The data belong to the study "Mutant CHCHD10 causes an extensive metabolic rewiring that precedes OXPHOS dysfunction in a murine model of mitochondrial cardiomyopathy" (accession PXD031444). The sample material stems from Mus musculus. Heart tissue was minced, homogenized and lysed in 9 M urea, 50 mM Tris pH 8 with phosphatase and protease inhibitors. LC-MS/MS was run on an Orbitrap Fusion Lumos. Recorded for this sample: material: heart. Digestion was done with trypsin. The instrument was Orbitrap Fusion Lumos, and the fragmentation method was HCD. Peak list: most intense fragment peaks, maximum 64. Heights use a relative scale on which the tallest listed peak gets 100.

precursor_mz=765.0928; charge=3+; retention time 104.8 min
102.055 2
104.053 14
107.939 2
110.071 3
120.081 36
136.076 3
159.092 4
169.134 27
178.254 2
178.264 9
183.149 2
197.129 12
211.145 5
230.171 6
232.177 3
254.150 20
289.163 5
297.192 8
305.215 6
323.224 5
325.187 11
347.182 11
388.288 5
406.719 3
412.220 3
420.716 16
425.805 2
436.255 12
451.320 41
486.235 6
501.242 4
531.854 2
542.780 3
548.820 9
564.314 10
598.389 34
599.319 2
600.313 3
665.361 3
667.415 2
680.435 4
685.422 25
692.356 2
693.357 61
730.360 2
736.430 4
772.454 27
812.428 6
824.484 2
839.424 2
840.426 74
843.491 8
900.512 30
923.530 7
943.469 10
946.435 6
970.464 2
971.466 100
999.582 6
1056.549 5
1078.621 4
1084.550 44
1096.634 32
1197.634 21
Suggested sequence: [TMTpro]-MQEFMILPVGASSFK[TMTpro] (0.99)
Modified residues: a TMTpro tag on the N-terminus and a TMTpro tag on K15
Error: +2.5 ppm
Matched intensity: 84%
Bond coverage: 14 of 14
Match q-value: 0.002
Order not fixed by the main ion series: none
Fragment assignments: b5+ 971.466 | b4+ 840.426 | b3+ 693.357 | b6+ 1084.550 | y1+ 451.320 | F immonium 120.081 | y2+ 598.389 | y8+ 1096.634 | y6+ 900.512 | int. PV-CO 169.134 | y4+ 772.454 | y3+ 685.422 | b7+ 1197.634 | int. PVG 254.150 | M immonium 104.053 | int. PV 197.129 | b1+ 436.255 | int. PVGA 325.187 | b2+ 564.314 | a5+ 943.469 | y8++ 548.820 | y5+ 843.491 | cleaved tag 305.215 | a4+ 812.428 | y7+ 999.582 | int. LP 211.145 | a6+ 1056.549 | y8-H2O+ 1078.621 | int. PVGAS 412.220 | a3+ 665.361 | E immonium 102.055 | int. LP-CO 183.149 | y3-H2O+ 667.415